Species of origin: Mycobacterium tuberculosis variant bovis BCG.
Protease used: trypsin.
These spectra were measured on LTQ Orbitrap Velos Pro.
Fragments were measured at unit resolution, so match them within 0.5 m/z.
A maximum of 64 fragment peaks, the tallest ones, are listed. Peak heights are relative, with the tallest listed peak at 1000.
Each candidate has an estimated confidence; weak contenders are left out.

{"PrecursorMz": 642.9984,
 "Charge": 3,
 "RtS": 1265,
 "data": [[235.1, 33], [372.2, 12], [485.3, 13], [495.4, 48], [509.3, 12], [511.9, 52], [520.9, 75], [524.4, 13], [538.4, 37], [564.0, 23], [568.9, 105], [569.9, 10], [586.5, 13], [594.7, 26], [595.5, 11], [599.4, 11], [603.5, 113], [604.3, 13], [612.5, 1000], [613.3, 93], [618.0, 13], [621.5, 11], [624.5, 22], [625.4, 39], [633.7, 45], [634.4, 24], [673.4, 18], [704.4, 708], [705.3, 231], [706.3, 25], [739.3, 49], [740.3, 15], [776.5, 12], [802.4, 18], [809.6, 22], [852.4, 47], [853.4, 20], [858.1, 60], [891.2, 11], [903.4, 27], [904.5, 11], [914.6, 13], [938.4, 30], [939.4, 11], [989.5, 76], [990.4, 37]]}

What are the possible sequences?
VLYGRDPHHITEAQYK (99%)

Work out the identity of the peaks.
* 495.4 = y8^2
* 538.4 = b9^2
* 564.0 = y9^2
* 603.5 = y10-18^2
* 612.5 = y10^2
* 704.4 = b6
* 705.3 = b6+i
* 739.3 = y6
* 740.3 = y6+i
* 809.6 = b14^2
* 852.4 = y7
* 853.4 = y7+i
* 858.1 = y14^2
* 938.4 = b8
* 939.4 = b8+i
* 989.5 = y8
* 990.4 = y8+i

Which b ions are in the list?
b6, b8, b9 and b14.